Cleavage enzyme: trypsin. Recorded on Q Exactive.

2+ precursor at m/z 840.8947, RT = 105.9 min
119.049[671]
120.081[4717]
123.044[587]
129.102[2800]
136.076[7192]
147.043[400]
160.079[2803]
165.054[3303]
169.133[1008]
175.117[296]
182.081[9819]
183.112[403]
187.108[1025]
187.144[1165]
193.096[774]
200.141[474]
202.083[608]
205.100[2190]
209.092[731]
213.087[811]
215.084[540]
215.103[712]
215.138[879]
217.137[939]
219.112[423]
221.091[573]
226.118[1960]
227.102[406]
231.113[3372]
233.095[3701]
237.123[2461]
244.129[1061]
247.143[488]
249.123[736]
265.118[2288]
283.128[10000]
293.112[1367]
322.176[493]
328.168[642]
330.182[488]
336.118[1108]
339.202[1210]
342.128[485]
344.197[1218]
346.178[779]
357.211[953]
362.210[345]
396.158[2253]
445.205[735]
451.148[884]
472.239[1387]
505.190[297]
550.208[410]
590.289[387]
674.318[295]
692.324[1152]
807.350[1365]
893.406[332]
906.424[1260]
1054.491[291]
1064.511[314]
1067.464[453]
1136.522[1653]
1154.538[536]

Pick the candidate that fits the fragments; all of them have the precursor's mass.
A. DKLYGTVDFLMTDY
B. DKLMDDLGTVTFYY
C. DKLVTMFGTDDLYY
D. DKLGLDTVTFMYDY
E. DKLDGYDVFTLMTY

Which one? E, DKLDGYDVFTLMTY. b and y ions matched in the spectrum: 3 for A, 4 for B, 3 for C, 3 for D and 9 for E.

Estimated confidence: high
Peak labels:
| m/z | ion |
|---|---|
| 120.081 | Imm-F |
| 136.076 | Imm-Y |
| 182.081 | y1 |
| 187.108 | int. DV-CO |
| 187.144 | int. TL-CO |
| 193.096 | int. GY-CO |
| 205.100 | int. MT-CO |
| 215.084 | int. MT-H2O |
| 215.103 | int. DV |
| 215.138 | int. TL |
| 221.091 | int. GY |
| 226.118 | b2-H2O |
| 227.102 | b2-NH3 |
| 231.113 | int. FT-H2O |
| 233.095 | int. MT |
| 244.129 | b2 |
| 247.143 | int. VF |
| 249.123 | int. FT |
| 265.118 | y2-H2O |
| 283.128 | y2 |
| 328.168 | int. TLM-H2O |
| 336.118 | int. DGY |
| 339.202 | b3-H2O |
| 344.197 | int. FTL-H2O |
| 346.178 | int. TLM |
| 357.211 | b3 |
| 362.210 | int. FTL |
| 396.158 | y3-H2O |
| 445.205 | b8-NH3(2+) |
| 451.148 | int. DGYD |
| 472.239 | b4 |
| 674.318 | b6-H2O |
| 692.324 | b6 |
| 807.350 | b7 |
| 906.424 | b8 |
| 1136.522 | b10-H2O |
| 1154.538 | b10 |